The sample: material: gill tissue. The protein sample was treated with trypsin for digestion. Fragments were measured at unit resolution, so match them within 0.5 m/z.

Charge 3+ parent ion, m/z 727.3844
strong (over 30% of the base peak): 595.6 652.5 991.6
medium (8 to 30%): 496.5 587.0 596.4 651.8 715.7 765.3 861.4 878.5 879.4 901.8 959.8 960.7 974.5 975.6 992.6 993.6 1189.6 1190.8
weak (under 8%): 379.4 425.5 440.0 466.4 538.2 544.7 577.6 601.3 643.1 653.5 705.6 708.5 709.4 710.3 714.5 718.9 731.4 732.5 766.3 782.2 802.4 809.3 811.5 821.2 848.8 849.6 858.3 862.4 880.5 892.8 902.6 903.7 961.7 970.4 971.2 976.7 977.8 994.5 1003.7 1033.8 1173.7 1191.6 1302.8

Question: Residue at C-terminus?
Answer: Residue: lysine (K).

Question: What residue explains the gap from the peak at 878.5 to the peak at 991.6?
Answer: A difference of 113.1 is observed; it matches leucine or isoleucine (L/I), residue mass 113.1.

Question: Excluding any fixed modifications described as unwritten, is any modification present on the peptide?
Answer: No reportable modification.

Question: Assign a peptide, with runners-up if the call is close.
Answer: IQFDNLFLPVNNISVSTMK
Reliability: secure, 99%
Lower-ranked matches: nothing close

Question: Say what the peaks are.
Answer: 379.4 = y3+ | 466.4 = y4+ | 496.5 = b8++ | 595.6 = y11++ | 601.3 = b5-NH3+ | 651.8 = y12++ or b11++ | 652.5 = y6+ | 653.5 = y6+ M+1 | 708.5 = b12++ | 731.4 = b6+ | 732.5 = b6+ M+1 | 765.3 = y7+ or b13++ | 782.2 = y14++ | 861.4 = b7-NH3+ or y8-H2O+ | 878.5 = b7+ | 901.8 = b16++ | 974.5 = b8-NH3+ | 975.6 = b8-NH3+ M+1 | 991.6 = b8+ | 992.6 = b8+ M+1 | 1189.6 = y11+ | 1190.8 = y11+ M+1 | 1302.8 = y12+

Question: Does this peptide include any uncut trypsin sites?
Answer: Count: 0.

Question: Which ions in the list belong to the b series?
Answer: b6, b7, b8, b12 and b16.

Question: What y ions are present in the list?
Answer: y3, y4, y6, y11, y12 and y14.